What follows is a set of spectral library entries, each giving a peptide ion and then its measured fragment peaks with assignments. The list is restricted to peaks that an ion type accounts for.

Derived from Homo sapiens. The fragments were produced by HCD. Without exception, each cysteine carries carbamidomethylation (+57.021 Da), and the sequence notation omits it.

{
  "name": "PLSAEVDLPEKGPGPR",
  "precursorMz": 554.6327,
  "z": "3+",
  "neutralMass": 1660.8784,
  "msms": {"159.076": [7.8, "internal SA"],"183.149": [100.0, "a2"],"201.123": [8.1, "internal LS"],"211.144": [40.9, "b2"],"227.102": [7.6, "internal PE"],"288.118": [13.3, "internal SAE"],"298.176": [11.1, "b3"],"355.198": [9.3, "internal PEK"],"419.233": [17.5, "y8²⁺"],"426.246": [10.3, "y4"],"475.774": [36.9, "y9²⁺"],"483.266": [36.2, "y5"],"498.258": [6.8, "b5"],"548.629": [6.9, "precursor-H2O³⁺"],"582.821": [6.8, "y11²⁺"],"611.362": [14.0, "y6"],"647.340": [7.4, "y12²⁺"],"682.862": [8.3, "y13²⁺"],"694.334": [6.8, "b7-H2O"],"712.351": [21.0, "b7"],"726.378": [83.3, "y14²⁺"],"740.404": [8.3, "y7"],"782.920": [16.3, "y15²⁺"],"837.457": [53.8, "y8"],"950.540": [9.8, "y9"],"1065.564": [11.3, "y10"]}
}
P(correct): 0.99